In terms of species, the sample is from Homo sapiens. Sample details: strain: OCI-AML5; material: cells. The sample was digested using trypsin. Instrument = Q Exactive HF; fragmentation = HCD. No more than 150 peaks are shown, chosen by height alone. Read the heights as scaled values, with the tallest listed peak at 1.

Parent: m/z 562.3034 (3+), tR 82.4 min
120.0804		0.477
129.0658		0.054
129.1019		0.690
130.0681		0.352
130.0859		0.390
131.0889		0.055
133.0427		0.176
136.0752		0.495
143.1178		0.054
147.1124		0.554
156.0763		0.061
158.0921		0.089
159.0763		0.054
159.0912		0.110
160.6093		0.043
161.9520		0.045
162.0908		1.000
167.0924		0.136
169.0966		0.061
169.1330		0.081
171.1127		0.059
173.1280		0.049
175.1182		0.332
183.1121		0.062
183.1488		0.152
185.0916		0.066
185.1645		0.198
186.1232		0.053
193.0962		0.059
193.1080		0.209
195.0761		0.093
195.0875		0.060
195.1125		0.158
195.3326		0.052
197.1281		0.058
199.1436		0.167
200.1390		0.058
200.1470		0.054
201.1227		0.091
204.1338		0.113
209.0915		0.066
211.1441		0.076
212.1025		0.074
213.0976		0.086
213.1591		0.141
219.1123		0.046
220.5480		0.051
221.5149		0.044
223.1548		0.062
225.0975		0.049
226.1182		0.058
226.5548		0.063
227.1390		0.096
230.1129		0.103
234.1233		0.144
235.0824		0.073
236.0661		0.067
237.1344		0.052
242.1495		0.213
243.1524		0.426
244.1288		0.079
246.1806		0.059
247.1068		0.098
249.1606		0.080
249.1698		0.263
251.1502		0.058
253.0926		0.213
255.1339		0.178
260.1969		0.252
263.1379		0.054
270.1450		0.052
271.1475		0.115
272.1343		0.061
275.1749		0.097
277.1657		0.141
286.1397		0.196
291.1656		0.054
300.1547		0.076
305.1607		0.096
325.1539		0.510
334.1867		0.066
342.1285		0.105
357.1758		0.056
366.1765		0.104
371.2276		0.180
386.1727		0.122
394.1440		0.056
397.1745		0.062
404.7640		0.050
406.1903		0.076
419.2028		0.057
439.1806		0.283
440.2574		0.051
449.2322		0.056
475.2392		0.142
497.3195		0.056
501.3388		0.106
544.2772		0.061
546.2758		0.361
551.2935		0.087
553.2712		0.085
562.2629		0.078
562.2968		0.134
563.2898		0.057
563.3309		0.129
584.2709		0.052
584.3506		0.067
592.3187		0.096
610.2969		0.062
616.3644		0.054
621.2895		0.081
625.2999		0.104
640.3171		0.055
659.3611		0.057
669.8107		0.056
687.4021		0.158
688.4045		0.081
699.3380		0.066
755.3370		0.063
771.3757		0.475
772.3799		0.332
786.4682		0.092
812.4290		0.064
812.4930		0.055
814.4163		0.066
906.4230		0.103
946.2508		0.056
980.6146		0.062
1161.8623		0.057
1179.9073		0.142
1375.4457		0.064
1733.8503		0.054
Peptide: [Delta:H(2)C(2)]-LMDKEQQVADLQLK (confidence 0.90)
Theoretical neutral mass: 1683.8866 Da
Intensity explained: 25%
Cleavages seen: 9 of 13
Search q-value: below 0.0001
Protein match: Early endosome antigen 1 (EEA1, Q15075)
Precursor neutral mass: 1683.888 Da
Order not fixed by the main ion series: L1-M2, K4-Q6, L11-Q12
Identified fragments:
y1-H2O	129.1019
y1-NH3	130.0859
y1-NH3 M+1	131.0889
y1	147.1124
a2	243.1524
y2	260.1969
b2	271.1475
y3-NH3	371.2276
b3	386.1727
y4	501.3388
b10-NH3(2+)	584.2709
y5	616.3644
b5-H2O	625.2999
b11-H2O(2+)	640.3171
y6	687.4021
y6 M+1	688.4045
b6	771.3757
b6 M+1	772.3799
y7	786.4682